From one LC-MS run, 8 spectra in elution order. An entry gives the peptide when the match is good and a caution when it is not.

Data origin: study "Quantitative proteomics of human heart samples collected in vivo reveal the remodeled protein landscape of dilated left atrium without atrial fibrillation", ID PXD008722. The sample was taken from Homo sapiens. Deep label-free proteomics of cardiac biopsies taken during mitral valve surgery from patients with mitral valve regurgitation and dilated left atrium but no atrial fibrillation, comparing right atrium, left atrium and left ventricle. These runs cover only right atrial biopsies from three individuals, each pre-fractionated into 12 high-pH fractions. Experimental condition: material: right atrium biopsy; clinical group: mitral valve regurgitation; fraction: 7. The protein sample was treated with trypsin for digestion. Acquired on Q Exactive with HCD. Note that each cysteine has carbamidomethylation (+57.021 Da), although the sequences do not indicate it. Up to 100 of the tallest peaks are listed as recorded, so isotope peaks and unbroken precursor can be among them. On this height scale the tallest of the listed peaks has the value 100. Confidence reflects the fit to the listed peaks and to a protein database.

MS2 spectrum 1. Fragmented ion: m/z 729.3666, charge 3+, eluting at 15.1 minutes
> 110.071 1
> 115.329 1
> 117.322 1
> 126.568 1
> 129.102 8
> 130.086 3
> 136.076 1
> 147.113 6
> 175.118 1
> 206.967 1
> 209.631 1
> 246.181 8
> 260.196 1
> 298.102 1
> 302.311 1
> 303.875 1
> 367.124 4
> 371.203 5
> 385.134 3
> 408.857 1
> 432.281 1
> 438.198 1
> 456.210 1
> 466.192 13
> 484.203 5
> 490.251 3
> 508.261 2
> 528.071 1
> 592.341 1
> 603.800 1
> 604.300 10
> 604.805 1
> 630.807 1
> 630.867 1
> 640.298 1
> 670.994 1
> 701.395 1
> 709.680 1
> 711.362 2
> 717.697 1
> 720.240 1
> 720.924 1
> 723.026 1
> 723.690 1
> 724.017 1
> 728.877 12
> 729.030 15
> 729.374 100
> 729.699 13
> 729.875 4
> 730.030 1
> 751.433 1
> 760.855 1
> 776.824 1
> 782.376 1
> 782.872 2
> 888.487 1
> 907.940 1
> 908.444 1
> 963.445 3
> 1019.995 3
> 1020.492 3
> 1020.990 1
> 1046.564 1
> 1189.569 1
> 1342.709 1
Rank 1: RVDHLTEQCSAHKEYALK selected as M+1 [secure]
Mods: only the fixed ones
Molecular formula: C93H149N29O30S
Calculated mass: 2184.0746 Da
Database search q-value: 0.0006
From protein: Coiled-coil domain-containing protein 141 (CCDC141, Q6ZP82)
Protein positions: 438-455
Precursor neutral mass: 2185.078 Da (M+1 peak)
Residues whose order the peaks leave open: R1-D3, T6-Q8, S10-A11, K13-A16
Fragment ions: 147.11 is y_1 +K | 260.20 is y_2 +L | 751.43 is y_6 | 888.49 is y_7 +H | 1046.56 is y_9 +SA | 603.80 is y_10^2 +C | 782.87 is y_13^2 +TEQ | 907.94 is y_15^2 +HL | 371.20 is b_3 +RVD | 508.26 is b_4 +H | 490.25 is b_8^2 | 963.45 is b_16^2 | 1020.00 is b_17^2 +L | 129.10 is y_1-18 | 130.09 is y_1-17 | 1189.57 is y_10-17 | 640.30 is b_11-18^2 | 723.03 is precursor-18^3 | 729.03 is precursor^3 | 110.07 is immonium H | 136.08 is immonium Y | 604.30 is y_10^2 iso1 | 604.81 is y_10^2 iso2 | 908.44 is y_15^2 iso1 | 1020.49 is b_17^2 iso1 | 1020.99 is b_17^2 iso2

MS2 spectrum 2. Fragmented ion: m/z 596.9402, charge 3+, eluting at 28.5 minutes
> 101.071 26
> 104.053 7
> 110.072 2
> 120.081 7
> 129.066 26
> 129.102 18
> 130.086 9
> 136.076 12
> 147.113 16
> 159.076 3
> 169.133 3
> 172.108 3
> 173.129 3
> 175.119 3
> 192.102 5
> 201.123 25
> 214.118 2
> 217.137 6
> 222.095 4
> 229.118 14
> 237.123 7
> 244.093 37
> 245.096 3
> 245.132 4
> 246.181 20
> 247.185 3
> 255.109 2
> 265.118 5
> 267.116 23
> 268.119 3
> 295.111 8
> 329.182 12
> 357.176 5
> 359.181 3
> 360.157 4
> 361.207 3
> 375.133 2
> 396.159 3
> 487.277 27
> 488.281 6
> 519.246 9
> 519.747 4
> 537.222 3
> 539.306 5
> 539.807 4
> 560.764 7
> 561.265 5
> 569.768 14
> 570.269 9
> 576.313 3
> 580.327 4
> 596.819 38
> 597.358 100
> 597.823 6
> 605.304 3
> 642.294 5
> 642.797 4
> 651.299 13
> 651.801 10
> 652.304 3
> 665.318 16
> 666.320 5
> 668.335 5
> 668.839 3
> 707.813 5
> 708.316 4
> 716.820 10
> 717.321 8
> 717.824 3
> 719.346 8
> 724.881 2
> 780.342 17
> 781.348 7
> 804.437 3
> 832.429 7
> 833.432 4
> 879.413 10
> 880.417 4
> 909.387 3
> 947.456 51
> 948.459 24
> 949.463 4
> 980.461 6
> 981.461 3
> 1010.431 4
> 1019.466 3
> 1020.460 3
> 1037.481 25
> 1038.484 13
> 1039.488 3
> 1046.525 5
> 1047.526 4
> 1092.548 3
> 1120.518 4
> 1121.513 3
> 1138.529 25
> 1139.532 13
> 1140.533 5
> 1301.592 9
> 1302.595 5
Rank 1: GADIMYTGTVDCW(+15.99)RK [favoured]
Precursor neutral mass: 1787.799 Da
Fragment ions: 147.11 is y_1 +K | 665.32 is y_4 +CW(+15.99)R | 780.34 is y_5 +D | 879.41 is y_6 +V | 980.46 is y_7 +T | 1037.48 is y_8 +G | 519.25 is y_8^2 | 1138.53 is y_9 +T | 569.77 is y_9^2 | 1301.59 is y_10 +Y | 651.30 is y_10^2 | 716.82 is y_11^2 +M | 129.07 is b_2 +GA | 244.09 is b_3 +D | 357.18 is b_4 +I | 129.10 is y_1-18 | 130.09 is y_1-17 | 487.28 is y_3-18 | 1019.47 is y_8-18 | 1120.52 is y_9-18 | 560.76 is y_9-18^2 | 642.29 is y_10-18^2 | 707.81 is y_11-18^2 | 101.07 is a_2 | 329.18 is a_4 | 159.08 is internal TG | 173.13 is internal TV-28 | 201.12 is internal TV | 217.14 is internal IM-28 | 229.12 is internal DI | 237.12 is internal YT-28 | 245.13 is internal IM | 265.12 is internal YT | 267.12 is internal MY-28 | 295.11 is internal MY | 359.18 is internal W(+15.99)R | 360.16 is internal DIM | 375.13 is internal VDC | 396.16 is internal MYT | 104.05 is immonium M | 136.08 is immonium Y | 245.10 is b_3 iso1 | 268.12 is internal MY-28 iso1 | 488.28 is y_3-18 iso1 | 519.75 is y_8^2 iso1 | 561.27 is y_9-18^2 iso1 | 570.27 is y_9^2 iso1 | 642.80 is y_10-18^2 iso1 | 651.80 is y_10^2 iso1 | 652.30 is y_10^2 iso2 | 666.32 is y_4 iso1 | 708.32 is y_11-18^2 iso1 | 717.32 is y_11^2 iso1 | 717.82 is y_11^2 iso2 | 781.35 is y_5 iso1 | 880.42 is y_6 iso1 | 981.46 is y_7 iso1 | 1038.48 is y_8 iso1 | 1039.49 is y_8 iso2 | 1121.51 is y_9-18 iso1 | 1139.53 is y_9 iso1 | 1140.53 is y_9 iso2 | 1302.60 is y_10 iso1

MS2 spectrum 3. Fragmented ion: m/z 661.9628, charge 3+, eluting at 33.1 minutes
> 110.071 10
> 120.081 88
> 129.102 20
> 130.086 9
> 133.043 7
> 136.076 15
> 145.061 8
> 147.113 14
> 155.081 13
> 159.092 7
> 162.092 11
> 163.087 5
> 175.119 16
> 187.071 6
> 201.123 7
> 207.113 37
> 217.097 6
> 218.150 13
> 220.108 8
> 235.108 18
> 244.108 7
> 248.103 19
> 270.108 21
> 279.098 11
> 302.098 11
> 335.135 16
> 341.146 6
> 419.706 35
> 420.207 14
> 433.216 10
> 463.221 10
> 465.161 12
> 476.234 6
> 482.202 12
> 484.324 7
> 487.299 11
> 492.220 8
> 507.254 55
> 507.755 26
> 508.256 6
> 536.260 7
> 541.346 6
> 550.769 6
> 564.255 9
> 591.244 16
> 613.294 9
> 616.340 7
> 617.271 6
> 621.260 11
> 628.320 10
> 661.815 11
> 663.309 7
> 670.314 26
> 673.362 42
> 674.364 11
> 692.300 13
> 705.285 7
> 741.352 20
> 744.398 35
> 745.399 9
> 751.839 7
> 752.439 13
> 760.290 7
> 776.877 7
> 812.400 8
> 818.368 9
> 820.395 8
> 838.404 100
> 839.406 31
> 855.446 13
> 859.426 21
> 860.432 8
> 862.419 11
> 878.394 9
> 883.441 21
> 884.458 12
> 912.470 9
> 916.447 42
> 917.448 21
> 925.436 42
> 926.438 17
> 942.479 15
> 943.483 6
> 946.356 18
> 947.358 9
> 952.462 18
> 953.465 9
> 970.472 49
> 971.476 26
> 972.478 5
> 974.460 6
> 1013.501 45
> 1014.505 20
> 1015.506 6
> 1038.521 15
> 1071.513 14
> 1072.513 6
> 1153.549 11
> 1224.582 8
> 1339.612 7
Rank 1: FSGW(+3.99)YDADLSPAGHEEAK [probable]
Mods: oxidation to kynurenine on W4
Molecular formula: C88H122N22O31
Calculated mass: 1982.8646 Da
Precursor mass error: +1.0 ppm
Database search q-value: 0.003
From protein: Phosphoglycerate mutase 1 (PGAM1, P18669)
Protein positions: 22-39
Precursor neutral mass: 1982.867 Da
Residues whose order the peaks leave open: F1-S2, G3-W4
Fragment ions: 147.11 is y_1 +K | 218.15 is y_2 +A | 476.23 is y_4 +EE | 613.29 is y_5 +H | 670.31 is y_6 +G | 741.35 is y_7 +A | 838.40 is y_8 +P | 419.71 is y_8^2 | 925.44 is y_9 +S | 463.22 is y_9^2 | 1038.52 is y_10 +L | 1153.55 is y_11 +D | 1224.58 is y_12 +A | 1339.61 is y_13 +D | 751.84 is y_14^2 +Y | 235.11 is b_2 +FS | 482.20 is b_4 +GW(+3.99) | 760.29 is b_6 +YD | 946.36 is b_8 +AD | 129.10 is y_1-18 | 130.09 is y_1-17 | 201.12 is y_2-17 | 820.40 is y_8-18 | 217.10 is b_2-18 | 207.11 is a_2 | 145.06 is internal SG | 187.07 is internal DA | 220.11 is internal GW(+3.99)-28 | 248.10 is internal GW(+3.99) | 279.10 is internal YD | 302.10 is internal DAD | 335.14 is internal SGW(+3.99) | 465.16 is internal YDAD | 492.22 is internal PAGHE | 621.26 is internal PAGHEE | 110.07 is immonium H | 120.08 is immonium F | 136.08 is immonium Y | 159.09 is immonium W | 420.21 is y_8^2 iso1 | 839.41 is y_8 iso1 | 926.44 is y_9 iso1 | 947.36 is b_8 iso1

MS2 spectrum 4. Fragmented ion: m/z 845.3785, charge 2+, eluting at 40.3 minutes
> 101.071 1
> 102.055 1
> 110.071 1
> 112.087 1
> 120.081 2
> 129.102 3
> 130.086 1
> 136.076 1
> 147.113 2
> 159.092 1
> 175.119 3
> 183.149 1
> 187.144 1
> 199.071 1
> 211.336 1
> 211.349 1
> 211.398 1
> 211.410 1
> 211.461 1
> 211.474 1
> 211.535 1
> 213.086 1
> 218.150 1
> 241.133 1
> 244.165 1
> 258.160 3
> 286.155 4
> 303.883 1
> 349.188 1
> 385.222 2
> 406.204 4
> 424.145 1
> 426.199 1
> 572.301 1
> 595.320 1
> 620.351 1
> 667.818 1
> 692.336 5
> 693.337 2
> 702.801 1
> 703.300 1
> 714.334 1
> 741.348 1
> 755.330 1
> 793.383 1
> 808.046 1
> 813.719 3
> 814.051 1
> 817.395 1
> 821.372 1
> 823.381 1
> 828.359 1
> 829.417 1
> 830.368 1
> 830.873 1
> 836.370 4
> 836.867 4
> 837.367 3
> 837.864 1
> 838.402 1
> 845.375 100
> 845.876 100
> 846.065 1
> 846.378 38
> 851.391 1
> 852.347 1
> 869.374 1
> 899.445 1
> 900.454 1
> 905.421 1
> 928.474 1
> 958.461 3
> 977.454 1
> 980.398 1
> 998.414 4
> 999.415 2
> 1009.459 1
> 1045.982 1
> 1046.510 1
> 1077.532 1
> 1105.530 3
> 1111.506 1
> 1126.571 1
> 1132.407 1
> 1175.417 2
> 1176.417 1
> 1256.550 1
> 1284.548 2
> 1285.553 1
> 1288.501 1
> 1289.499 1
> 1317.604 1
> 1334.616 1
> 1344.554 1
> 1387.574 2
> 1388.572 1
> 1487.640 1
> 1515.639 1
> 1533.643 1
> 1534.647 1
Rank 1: WVVIGDENYGEGSSR with a sodium ion in place of a proton (+21.982 Da) (unlocalised) [probable]
From protein: Aconitate hydratase, mitochondrial (ACO2, Q99798)
Protein positions: 657-671
Precursor neutral mass: 1688.742 Da
Fragment ions: 175.12 is y_1 +R | 406.20 is y_4 +GSS | 755.33 is y_7 +YGE | 869.37 is y_8 +N | 998.41 is y_9 +E | 702.80 is y_13^2 | 286.16 is b_2 +WV | 385.22 is b_3 +V | 692.34 is b_6 +IGD(+21.98) | 821.37 is b_7 +E | 1284.55 is b_11 | 1515.64 is b_14 +GSS | 852.35 is y_8-17 | 980.40 is y_9-18 | 1175.42 is y_11-17 | 1288.50 is y_12-17 | 1387.57 is y_13-17 | 258.16 is a_2 | 793.38 is a_7 | 1256.55 is a_11 | 1487.64 is a_14 | 836.37 is precursor-18^2 | 845.38 is precursor^2 | 102.06 is immonium E | 112.09 is immonium R-17 | 136.08 is immonium Y | 159.09 is immonium W | 693.34 is b_6 iso1 | 703.30 is y_13^2 iso1 | 836.87 is precursor-18^2 iso1 | 837.37 is precursor-18^2 iso2 | 837.86 is precursor-18^2 iso3 | 845.88 is precursor^2 iso1 | 846.38 is precursor^2 iso2 | 999.42 is y_9 iso1 | 1176.42 is y_11-17 iso1 | 1285.55 is b_11 iso1 | 1289.50 is y_12-17 iso1 | 1388.57 is y_13-17 iso1

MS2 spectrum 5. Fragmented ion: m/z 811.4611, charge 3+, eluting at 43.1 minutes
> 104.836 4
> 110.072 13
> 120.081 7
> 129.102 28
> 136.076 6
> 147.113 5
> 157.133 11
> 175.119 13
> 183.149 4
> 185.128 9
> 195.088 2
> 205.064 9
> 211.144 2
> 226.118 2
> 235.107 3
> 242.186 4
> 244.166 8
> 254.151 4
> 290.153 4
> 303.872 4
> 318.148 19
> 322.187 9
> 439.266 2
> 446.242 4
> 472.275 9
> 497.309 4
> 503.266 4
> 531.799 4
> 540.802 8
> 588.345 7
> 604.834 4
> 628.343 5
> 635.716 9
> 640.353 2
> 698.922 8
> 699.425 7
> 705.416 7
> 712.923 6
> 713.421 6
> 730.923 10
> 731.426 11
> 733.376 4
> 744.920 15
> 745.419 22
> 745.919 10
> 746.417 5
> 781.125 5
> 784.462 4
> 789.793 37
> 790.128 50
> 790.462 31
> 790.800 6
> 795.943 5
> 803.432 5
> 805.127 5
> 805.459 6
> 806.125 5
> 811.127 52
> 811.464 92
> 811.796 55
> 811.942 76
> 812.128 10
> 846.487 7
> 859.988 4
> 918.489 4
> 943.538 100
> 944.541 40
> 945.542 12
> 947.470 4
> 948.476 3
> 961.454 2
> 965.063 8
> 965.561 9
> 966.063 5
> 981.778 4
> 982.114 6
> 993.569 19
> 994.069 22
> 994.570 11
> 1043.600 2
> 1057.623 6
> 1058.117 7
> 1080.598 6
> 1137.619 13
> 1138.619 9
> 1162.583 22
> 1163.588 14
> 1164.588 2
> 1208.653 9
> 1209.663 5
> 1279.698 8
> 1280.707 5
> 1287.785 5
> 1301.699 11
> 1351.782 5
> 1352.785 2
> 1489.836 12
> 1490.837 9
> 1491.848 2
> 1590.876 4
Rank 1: M(+15.99)GLKGPLKTPIAAGHPSMNLLLR selected as M+1 [secure]
Mods: oxidation on M1
Molecular formula: C108H187N31O28S2
Calculated mass: 2430.3603 Da
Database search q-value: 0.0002
From protein: Isocitrate dehydrogenase [NAD] subunit alpha, mitochondrial (IDH3A, P50213)
Protein positions: 93-115
Precursor neutral mass: 2431.361 Da (M+1 peak)
Residues whose order the peaks leave open: M1-G2, P6-L7, P10-I11, S17-L22
Fragment ions: 175.12 is y_1 +R | 846.49 is y_7 | 943.54 is y_8 +P | 472.28 is y_8^2 | 1080.60 is y_9 +H | 540.80 is y_9^2 | 1137.62 is y_10 +G | 1208.65 is y_11 +A | 604.83 is y_11^2 | 1279.70 is y_12 +A | 640.35 is y_12^2 | 1489.84 is y_14 +PI | 745.42 is y_14^2 | 1590.88 is y_15 +T | 795.94 is y_15^2 | 859.99 is y_16^2 +K | 965.06 is y_18^2 +PL | 993.57 is y_19^2 +G | 1057.62 is y_20^2 +K | 705.42 is y_20^3 | 205.06 is b_2 +M(+15.99)G | 318.15 is b_3 +L | 446.24 is b_4 +K | 503.27 is b_5 +G | 1351.78 is b_14 | 744.92 is b_15^2 +H | 531.80 is y_9-18^2 | 254.15 is b_3-64 | 439.27 is b_5-64 | 1287.79 is b_14-64 | 290.15 is a_3 | 789.79 is precursor-64^3 | 805.13 is precursor-18^3 | 811.13 is precursor^3 | 157.13 is internal IA-28 | 183.15 is internal PL-28 | 185.13 is internal IA | 195.09 is internal GH | 211.14 is internal PL | 242.19 is internal LK | 110.07 is immonium H | 745.92 is y_14^2 iso1 | 746.42 is y_14^2 iso2 | 790.13 is precursor-64^3 iso1 | 790.46 is precursor-64^3 iso2 | 790.80 is precursor-64^3 iso3 | 805.46 is precursor-18^3 iso1 | 811.46 is precursor^3 iso1 | 811.80 is precursor^3 iso2 | 812.13 is precursor^3 iso3 | 944.54 is y_8 iso1 | 945.54 is y_8 iso2 | 965.56 is y_18^2 iso1 | 966.06 is y_18^2 iso2 | 994.07 is y_19^2 iso1 | 994.57 is y_19^2 iso2 | 1058.12 is y_20^2 iso1 | 1138.62 is y_10 iso1 | 1209.66 is y_11 iso1 | 1280.71 is y_12 iso1 | 1352.79 is b_14 iso1 | 1490.84 is y_14 iso1 | 1491.85 is y_14 iso2

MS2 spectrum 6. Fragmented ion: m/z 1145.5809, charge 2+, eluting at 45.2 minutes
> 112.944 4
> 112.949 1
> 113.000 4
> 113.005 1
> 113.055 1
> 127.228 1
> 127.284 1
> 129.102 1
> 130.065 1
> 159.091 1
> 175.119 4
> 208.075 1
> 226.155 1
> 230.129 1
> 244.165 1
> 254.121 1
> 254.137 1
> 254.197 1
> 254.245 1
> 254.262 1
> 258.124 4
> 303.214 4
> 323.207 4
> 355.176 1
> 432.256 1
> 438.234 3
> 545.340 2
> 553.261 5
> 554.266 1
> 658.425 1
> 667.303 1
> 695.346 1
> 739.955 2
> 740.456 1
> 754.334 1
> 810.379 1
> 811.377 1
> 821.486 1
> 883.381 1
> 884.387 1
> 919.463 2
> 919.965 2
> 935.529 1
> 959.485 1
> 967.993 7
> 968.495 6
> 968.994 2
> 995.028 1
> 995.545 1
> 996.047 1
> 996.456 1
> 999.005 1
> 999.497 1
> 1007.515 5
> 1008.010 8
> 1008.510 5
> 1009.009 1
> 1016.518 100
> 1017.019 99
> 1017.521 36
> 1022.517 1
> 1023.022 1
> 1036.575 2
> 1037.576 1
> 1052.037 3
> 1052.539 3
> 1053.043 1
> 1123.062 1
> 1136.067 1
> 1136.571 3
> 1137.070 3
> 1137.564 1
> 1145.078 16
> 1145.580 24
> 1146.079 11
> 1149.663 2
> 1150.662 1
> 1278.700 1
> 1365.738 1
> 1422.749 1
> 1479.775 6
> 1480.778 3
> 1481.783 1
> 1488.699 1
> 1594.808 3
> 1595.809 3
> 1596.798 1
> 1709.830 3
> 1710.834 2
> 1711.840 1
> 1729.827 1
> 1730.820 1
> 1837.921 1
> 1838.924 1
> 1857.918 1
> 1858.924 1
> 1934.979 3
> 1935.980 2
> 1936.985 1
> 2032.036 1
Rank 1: WAPPKDDGGSEITNYILEKR selected as M+1 [secure]
Mods: none
Molecular formula: C102H157N27O33
Calculated mass: 2288.1437 Da
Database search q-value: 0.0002
From protein: Titin (TTN, Q8WZ42)
Protein positions: 21024-21043
Precursor neutral mass: 2289.147 Da (M+1 peak)
Residues whose order the peaks leave open: none
Fragment ions: 175.12 is y_1 +R | 303.21 is y_2 +K | 432.26 is y_3 +E | 545.34 is y_4 +L | 658.43 is y_5 +I | 821.49 is y_6 +Y | 935.53 is y_7 +N | 1036.58 is y_8 +T | 1149.66 is y_9 +I | 1278.70 is y_10 +E | 1365.74 is y_11 +S | 1422.75 is y_12 +G | 1479.78 is y_13 +G | 1594.81 is y_14 +D | 1709.83 is y_15 +D | 1837.92 is y_16 +K | 919.46 is y_16^2 | 1934.98 is y_17 +P | 967.99 is y_17^2 | 2032.04 is y_18 +P | 1016.52 is y_18^2 | 1052.04 is y_19^2 +A | 258.12 is b_2 +WA | 355.18 is b_3 +P | 695.35 is b_6 +PKD | 810.38 is b_7 +D | 959.49 is y_17-17^2 | 1007.52 is y_18-18^2 | 1008.01 is y_18-17^2 | 230.13 is a_2 | 1136.07 is precursor-18^2 | 1136.57 is precursor-17^2 | 1145.08 is precursor^2 | 226.16 is internal PK | 323.21 is internal PPK | 438.23 is internal PPKD | 553.26 is internal PPKDD | 159.09 is immonium W | 554.27 is internal PPKDD iso1 | 811.38 is b_7 iso1 | 919.97 is y_16^2 iso1 | 968.50 is y_17^2 iso1 | 968.99 is y_17^2 iso2 | 1008.51 is y_18-17^2 iso1 | 1009.01 is y_18-17^2 iso2 | 1017.02 is y_18^2 iso1 | 1017.52 is y_18^2 iso2 | 1037.58 is y_8 iso1 | 1052.54 is y_19^2 iso1 | 1053.04 is y_19^2 iso2 | 1137.07 is precursor-17^2 iso1 | 1137.56 is precursor-17^2 iso2 | 1145.58 is precursor^2 iso1 | 1146.08 is precursor^2 iso2 | 1150.66 is y_9 iso1 | 1480.78 is y_13 iso1 | 1481.78 is y_13 iso2 | 1595.81 is y_14 iso1 | 1596.80 is y_14 iso2 | 1710.83 is y_15 iso1 | 1711.84 is y_15 iso2 | 1838.92 is y_16 iso1 | 1935.98 is y_17 iso1 | 1936.99 is y_17 iso2

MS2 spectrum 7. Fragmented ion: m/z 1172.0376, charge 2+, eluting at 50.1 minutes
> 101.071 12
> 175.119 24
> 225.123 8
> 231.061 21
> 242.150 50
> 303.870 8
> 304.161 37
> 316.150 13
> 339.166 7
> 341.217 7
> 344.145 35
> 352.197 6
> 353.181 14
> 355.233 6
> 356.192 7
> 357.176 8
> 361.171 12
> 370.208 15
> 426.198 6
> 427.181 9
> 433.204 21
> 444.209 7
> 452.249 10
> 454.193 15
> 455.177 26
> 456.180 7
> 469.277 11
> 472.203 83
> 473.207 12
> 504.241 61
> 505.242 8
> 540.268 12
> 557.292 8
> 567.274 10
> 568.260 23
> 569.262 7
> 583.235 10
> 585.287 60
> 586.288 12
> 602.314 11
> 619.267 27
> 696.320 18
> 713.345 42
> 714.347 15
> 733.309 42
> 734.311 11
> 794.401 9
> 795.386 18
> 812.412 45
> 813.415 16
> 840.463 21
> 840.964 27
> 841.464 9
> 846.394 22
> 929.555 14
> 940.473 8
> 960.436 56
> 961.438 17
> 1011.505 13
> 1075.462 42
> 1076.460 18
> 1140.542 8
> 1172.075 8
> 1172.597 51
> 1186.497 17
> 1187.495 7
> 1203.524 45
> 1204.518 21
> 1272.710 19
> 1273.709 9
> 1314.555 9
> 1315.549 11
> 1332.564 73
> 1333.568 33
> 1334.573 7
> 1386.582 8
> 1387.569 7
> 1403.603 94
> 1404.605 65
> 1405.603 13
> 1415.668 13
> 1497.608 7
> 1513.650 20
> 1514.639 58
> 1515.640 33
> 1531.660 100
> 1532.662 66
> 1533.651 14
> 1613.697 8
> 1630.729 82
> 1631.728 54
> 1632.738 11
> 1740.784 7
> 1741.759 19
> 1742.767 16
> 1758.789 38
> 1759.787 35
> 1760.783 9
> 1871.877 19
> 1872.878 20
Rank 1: N(+0.98)DLQLQVQAEQDNLNDAEER [secure]
Mods: deamidation on N1
Molecular formula: C94H151N29O41
Calculated mass: 2342.0622 Da
Precursor mass error: -0.7 ppm
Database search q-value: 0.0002
From protein: Myosin-6 (MYH6, P13533)
Protein positions: 887-906
Precursor neutral mass: 2342.061 Da
Residues whose order the peaks leave open: N1-D2
Fragment ions: 175.12 is y_1 +R | 304.16 is y_2 +E | 433.20 is y_3 +E | 504.24 is y_4 +A | 619.27 is y_5 +D | 733.31 is y_6 +N | 846.39 is y_7 +L | 960.44 is y_8 +N | 1075.46 is y_9 +D | 1203.52 is y_10 +Q | 1332.56 is y_11 +E | 1403.60 is y_12 +A | 1531.66 is y_13 +Q | 1630.73 is y_14 +V | 1758.79 is y_15 +Q | 1871.88 is y_16 +L | 231.06 is b_2 +N(+0.98)D | 344.15 is b_3 +L | 472.20 is b_4 +Q | 585.29 is b_5 +L | 713.35 is b_6 +Q | 812.41 is b_7 +V | 940.47 is b_8 +Q | 1011.51 is b_9 +A | 1140.54 is b_10 +E | 1186.50 is y_10-17 | 1314.56 is y_11-18 | 1315.55 is y_11-17 | 1386.58 is y_12-17 | 1513.65 is y_13-18 | 1514.64 is y_13-17 | 1613.70 is y_14-17 | 1740.78 is y_15-18 | 1741.76 is y_15-17 | 454.19 is b_4-18 | 455.18 is b_4-17 | 567.27 is b_5-18 | 568.26 is b_5-17 | 696.32 is b_6-17 | 794.40 is b_7-18 | 795.39 is b_7-17 | 316.15 is a_3 | 444.21 is a_4 | 557.29 is a_5 | 242.15 is internal LQ | 341.22 is internal LQV | 355.23 is internal LQL | 356.19 is internal QVQ | 357.18 is internal DLQ | 370.21 is internal QLQ | 469.28 is internal QLQV | 101.07 is immonium Q | 456.18 is b_4-17 iso1 | 473.21 is b_4 iso1 | 505.24 is y_4 iso1 | 569.26 is b_5-17 iso1 | 586.29 is b_5 iso1 | 714.35 is b_6 iso1 | 734.31 is y_6 iso1 | 813.42 is b_7 iso1 | 961.44 is y_8 iso1 | 1076.46 is y_9 iso1 | 1187.50 is y_10-17 iso1 | 1204.52 is y_10 iso1 | 1333.57 is y_11 iso1 | 1334.57 is y_11 iso2 | 1404.61 is y_12 iso1 | 1405.60 is y_12 iso2 | 1515.64 is y_13-17 iso1 | 1532.66 is y_13 iso1 | 1631.73 is y_14 iso1 | 1632.74 is y_14 iso2 | 1742.77 is y_15-17 iso1 | 1759.79 is y_15 iso1 | 1760.78 is y_15 iso2 | 1872.88 is y_16 iso1

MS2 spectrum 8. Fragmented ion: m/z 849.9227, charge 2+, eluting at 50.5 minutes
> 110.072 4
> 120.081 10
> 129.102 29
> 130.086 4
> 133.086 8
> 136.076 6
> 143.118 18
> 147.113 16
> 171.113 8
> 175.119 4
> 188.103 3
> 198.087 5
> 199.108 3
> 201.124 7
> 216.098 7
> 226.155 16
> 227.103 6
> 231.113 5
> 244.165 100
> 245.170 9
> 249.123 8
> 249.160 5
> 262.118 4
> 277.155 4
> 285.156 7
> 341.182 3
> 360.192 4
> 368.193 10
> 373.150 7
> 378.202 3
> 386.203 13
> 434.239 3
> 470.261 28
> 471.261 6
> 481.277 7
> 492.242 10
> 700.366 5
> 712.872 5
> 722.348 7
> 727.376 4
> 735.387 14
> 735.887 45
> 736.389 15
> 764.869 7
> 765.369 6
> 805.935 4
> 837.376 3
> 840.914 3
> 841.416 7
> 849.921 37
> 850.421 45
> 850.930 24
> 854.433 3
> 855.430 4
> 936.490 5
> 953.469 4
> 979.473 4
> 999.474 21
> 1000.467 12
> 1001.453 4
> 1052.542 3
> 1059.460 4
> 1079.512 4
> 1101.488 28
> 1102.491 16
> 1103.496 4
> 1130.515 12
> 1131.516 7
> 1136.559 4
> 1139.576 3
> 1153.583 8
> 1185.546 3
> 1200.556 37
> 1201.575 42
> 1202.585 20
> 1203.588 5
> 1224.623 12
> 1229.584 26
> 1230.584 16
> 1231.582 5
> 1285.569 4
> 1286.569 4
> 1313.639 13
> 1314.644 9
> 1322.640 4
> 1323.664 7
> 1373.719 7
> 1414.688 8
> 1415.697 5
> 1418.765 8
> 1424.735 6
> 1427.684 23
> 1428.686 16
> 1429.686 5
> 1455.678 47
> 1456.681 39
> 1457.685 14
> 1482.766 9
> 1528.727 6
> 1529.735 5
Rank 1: GINTLVTYDMVPEPK + a sodium ion in place of a proton (+21.982 Da) (site open) [probable]
From protein: Cytochrome c oxidase subunit 5A, mitochondrial (COX5A, P20674)
Protein positions: 73-87
Precursor neutral mass: 1697.831 Da
Fragment ions: 147.11 is y_1 +K | 244.17 is y_2 +P | 470.26 is y_4 +PE | 700.37 is y_6 +MV | 837.38 is y_7 +D(+21.98) | 1101.49 is y_9 +TY | 1200.56 is y_10 +V | 1313.64 is y_11 +L | 1414.69 is y_12 +T | 1528.73 is y_13 +N | 764.87 is y_13^2 | 171.11 is b_2 +GI | 285.16 is b_3 +N | 386.20 is b_4 +T | 999.47 is b_9 | 1130.52 is b_10 +M | 1229.58 is b_11 +V | 1455.68 is b_13 +PE | 129.10 is y_1-18 | 130.09 is y_1-17 | 226.16 is y_2-18 | 368.19 is b_4-18 | 481.28 is b_5-18 | 143.12 is a_2 | 1427.68 is a_13 | 840.91 is precursor-18^2 | 841.42 is precursor-17^2 | 849.92 is precursor^2 | 188.10 is internal NT-28 | 198.09 is internal NT-18 | 199.11 is internal PE-28 | 201.12 is internal VT | 216.10 is internal NT | 227.10 is internal PE | 136.08 is immonium Y | 245.17 is y_2 iso1 | 471.26 is y_4 iso1 | 765.37 is y_13^2 iso1 | 850.42 is precursor^2 iso1 | 850.93 is precursor^2 iso2 | 1102.49 is y_9 iso1 | 1103.50 is y_9 iso2 | 1131.52 is b_10 iso1 | 1230.58 is b_11 iso1 | 1231.58 is b_11 iso2 | 1314.64 is y_11 iso1 | 1415.70 is y_12 iso1 | 1428.69 is a_13 iso1 | 1429.69 is a_13 iso2 | 1456.68 is b_13 iso1 | 1457.69 is b_13 iso2 | 1529.74 is y_13 iso1